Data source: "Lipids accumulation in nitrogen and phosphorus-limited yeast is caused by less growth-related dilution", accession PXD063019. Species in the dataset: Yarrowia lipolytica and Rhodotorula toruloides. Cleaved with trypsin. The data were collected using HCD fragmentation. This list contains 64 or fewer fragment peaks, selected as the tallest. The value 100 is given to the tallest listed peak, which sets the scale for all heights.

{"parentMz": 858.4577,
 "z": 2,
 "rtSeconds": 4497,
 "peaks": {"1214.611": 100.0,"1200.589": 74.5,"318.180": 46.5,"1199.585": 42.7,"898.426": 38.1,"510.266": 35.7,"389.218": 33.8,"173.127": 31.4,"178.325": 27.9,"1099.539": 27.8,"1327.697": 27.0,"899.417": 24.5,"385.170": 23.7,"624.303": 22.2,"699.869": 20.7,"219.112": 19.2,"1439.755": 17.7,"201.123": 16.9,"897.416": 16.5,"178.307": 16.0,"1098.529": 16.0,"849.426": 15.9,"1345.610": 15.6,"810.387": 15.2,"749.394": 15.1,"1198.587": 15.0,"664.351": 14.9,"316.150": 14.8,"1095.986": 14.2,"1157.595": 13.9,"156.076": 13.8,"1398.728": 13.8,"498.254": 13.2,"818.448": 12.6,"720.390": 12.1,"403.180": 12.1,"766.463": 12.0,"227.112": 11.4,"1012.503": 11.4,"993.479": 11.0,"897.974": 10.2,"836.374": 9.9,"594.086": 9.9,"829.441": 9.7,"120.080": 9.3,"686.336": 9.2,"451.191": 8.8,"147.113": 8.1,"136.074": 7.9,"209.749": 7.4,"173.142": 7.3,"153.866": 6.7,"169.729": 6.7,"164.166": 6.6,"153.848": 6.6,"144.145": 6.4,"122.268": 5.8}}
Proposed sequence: AFVAIGDFEGHVGLGVK - 90%
PTMs: none
Elemental formula: C80H122N20O22
Calculated mass: 1714.9043 Da
Matched intensity: 30%
Cleavages seen: 7 of 16
Protein match: Small ribosomal subunit protein uS5 (FGENESH: predicted gene_3.548, A0A061AXW8)
Residues: 103-119
Organism: Rhodotorula toruloides
Assigned peaks:
- y12, 1214.611
- b3, 318.180
- b4, 389.218
- y13, 1327.697
- y14++, 699.869
- b2, 219.112
- y13++, 664.351
- y11, 1157.595
- y14, 1398.728
- y8, 766.463
- imm F, 120.080
- y1, 147.113